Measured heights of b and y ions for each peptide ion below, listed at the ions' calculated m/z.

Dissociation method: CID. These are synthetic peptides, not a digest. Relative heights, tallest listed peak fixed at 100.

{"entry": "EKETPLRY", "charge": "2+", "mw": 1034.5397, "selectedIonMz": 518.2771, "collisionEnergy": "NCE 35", "mzs": [451.266,338.182,854.473,182.081,453.756,427.740,585.288,698.372], "intensities": [100,98,49,36,27,19,11,8], "ann": ["y3","y2","b7","y1","y7(2+)","b7(2+)","b5","b6"]}

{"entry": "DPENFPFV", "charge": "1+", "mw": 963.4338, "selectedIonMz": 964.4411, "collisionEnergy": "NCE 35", "mzs": [603.241,847.362,362.207,509.276,456.173,623.319,700.294,849.414,342.130], "intensities": [100,30,8,7,6,4,4,3,1], "ann": ["b5","b7","y3","y4","b4","y5","b6","y7","b3"]}

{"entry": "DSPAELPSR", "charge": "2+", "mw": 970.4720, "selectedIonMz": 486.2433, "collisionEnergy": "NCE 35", "mzs": [385.214,359.204,472.288,613.283,500.199,601.330,769.420,371.156,203.066,428.730,672.367], "intensities": [100,16,16,8,6,5,4,2,1,1,1], "ann": ["y7(2+)","y3","y4","b6","b5","y5","y7","b4","b2","y8(2+)","y6"]}

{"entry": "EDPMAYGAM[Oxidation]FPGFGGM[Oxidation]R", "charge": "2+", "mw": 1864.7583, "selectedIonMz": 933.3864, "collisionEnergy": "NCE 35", "mzs": [811.352,737.340,1159.502,884.408,1129.433,1322.566,707.271,982.365,1031.444,436.197,835.329,544.207,1102.481,1393.603,1430.576,697.305,764.292,379.176,640.287,661.786,473.170,580.255,583.266,1226.486,1283.507,1487.597,1691.654,868.865], "intensities": [100,75,60,37,36,33,27,19,18,12,12,11,11,10,8,7,7,4,4,4,3,3,3,2,2,2,2,1], "ann": ["y15(2+)","y7","y11","y8","b10","y12","b6","b9","y9","y4","b8","b5","y10","y13","b13","y13(2+)","b7","y3","y6","y12(2+)","b4","y11(2+)","y5","b11","b12","b14","b16","y16(2+)"]}

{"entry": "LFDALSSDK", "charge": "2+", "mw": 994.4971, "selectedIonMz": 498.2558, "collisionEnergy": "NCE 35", "mzs": [735.352,261.160,436.204,549.288,620.325,376.187,447.224,560.308,882.420,262.140,349.172,441.714,647.340,849.399], "intensities": [100,28,18,12,12,11,8,8,8,4,4,3,2,2], "ann": ["y7","b2","y4","y5","y6","b3","b4","b5","y8","y2","y3","y8(2+)","b6","b8"]}